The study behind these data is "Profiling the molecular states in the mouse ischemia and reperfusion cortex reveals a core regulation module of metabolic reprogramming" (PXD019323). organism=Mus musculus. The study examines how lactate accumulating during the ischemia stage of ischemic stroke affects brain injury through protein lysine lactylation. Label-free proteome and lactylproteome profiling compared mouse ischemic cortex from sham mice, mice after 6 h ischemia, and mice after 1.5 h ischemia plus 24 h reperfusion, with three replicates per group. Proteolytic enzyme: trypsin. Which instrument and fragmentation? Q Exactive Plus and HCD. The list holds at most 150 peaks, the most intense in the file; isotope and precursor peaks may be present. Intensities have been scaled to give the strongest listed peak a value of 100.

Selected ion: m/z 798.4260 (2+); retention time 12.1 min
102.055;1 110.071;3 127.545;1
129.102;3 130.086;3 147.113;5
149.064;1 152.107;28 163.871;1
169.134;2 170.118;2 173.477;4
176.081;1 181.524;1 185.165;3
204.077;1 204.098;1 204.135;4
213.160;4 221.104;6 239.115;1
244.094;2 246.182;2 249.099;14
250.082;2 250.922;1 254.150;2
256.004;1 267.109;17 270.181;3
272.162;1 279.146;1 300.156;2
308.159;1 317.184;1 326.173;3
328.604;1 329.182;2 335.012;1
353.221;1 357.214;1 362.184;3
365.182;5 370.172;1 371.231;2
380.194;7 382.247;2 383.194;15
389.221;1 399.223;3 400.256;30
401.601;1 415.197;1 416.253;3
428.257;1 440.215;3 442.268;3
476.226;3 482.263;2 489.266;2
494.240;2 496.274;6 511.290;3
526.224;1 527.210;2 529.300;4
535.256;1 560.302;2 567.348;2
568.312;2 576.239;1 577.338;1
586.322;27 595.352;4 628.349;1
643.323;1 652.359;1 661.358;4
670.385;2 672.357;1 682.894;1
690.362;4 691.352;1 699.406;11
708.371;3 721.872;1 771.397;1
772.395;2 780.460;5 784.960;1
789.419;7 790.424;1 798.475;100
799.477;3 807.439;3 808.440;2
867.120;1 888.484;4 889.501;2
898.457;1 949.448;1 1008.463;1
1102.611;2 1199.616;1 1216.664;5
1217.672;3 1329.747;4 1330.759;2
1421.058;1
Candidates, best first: {"EHLNK[+86.0368]VQTANEVK": "probable"}
Elemental formula: C68H114N20O24
Monoisotopic mass: 1594.8315 Da
Precursor error: +3.7 ppm
Backbone bonds with an ion: 10 of 12
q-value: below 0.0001
Order not shown by the fragments: E1-H2, N10-E11
Annotated peaks:
- a1, 102.055
- immonium H, 110.071
- y1-18, 129.102
- y1-17, 130.086
- y1, 147.113
- a2, 239.115
- y2, 246.182
- b2-18, 249.099
- b2, 267.109
- int. VQT, 329.182
- y3-18, 357.214
- b3-18, 362.184
- b3, 380.194
- int. QTAN, 415.197
- int. LNK[+86.0368], 442.268
- b4-18, 476.226
- y4, 489.266
- b4, 494.240
- y5, 560.302
- y6, 661.358
- b5-18, 690.362
- b5-17, 691.352
- b5, 708.371
- y7-18, 771.397
- y7-17, 772.395
- y7, 789.419
- y7 isotope, 790.424
- b6, 807.439
- b6 isotope, 808.440
- y8, 888.484
- y9, 1102.611
- y10-17, 1199.616
- y10, 1216.664
- y10 isotope, 1217.672
- y11, 1329.747
- y11 isotope, 1330.759